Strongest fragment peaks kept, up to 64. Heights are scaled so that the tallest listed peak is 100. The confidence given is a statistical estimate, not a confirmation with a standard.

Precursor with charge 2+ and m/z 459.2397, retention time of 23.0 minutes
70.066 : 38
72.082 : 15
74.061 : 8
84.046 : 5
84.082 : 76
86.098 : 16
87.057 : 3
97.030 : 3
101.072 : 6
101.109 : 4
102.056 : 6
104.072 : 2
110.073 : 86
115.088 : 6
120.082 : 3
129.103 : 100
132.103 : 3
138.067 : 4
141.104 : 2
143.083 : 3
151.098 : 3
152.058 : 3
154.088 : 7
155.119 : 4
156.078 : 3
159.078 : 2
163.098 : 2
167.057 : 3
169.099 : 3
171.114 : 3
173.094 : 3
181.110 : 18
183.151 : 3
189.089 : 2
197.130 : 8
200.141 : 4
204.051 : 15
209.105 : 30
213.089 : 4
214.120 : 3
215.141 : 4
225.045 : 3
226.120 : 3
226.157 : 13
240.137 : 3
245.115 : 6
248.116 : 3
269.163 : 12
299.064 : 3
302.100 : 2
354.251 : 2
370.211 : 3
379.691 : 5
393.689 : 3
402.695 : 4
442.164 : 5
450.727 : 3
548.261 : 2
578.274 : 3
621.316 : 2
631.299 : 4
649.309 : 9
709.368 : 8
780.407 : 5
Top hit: HAGPANTHL
Match confidence: near certain, 99%
Other possibilities: nothing close
Calculated mass: 916.4515 Da | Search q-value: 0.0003 | Protein's organism: Homo sapiens | Residues the ladder does not order: G3-N6
What each peak is:
* 132.103 = y1
* 269.163 = y2
* 370.211 = y3
* 709.368 = y7
* 780.407 = y8
* 209.105 = b2
* 548.261 = b6
* 649.309 = b7
* 393.689 = b8²⁺
* 248.116 = b3-H2O
* 631.299 = b7-H2O
* 181.110 = a2
* 621.316 = a7
* 450.727 = p-NH3²⁺
* 226.120 = internal-AGP
* 70.066 = immonium P
* 74.061 = immonium T
* 86.098 = immonium L/I
* 87.057 = immonium N
* 110.073 = immonium H

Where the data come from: The sample derives from Homo sapiens. Sample conditions: strain: HAP1; material: cultured cells; extract: HLA class I immunopeptides (W6/32 immunoprecipitation). Protease: none. Data were collected with HCD fragmentation on Q Exactive HF.